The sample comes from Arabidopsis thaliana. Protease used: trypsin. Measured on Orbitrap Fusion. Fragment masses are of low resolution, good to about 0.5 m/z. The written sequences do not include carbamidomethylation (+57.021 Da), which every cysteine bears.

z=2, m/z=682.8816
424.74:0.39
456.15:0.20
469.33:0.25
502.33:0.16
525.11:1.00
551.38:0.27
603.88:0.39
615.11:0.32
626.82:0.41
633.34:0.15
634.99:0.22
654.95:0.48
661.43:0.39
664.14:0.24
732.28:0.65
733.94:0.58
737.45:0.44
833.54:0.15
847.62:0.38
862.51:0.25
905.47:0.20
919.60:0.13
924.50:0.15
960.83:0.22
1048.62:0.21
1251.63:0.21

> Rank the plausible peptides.
LGFSLDASAVTRK - 0.99

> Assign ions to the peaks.
y7 732.28 | y12(2+) 626.82 | y6 661.43 | y8 847.62 | b9 862.51 | y9 960.83 | y12 1251.63 | b6 633.34

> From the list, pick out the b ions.
b6 and b9.

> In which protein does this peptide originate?
MACPF domain-containing protein NSL1 (NSL1, Q9SGN6), residues 489 to 501 (shared; other genes: 1).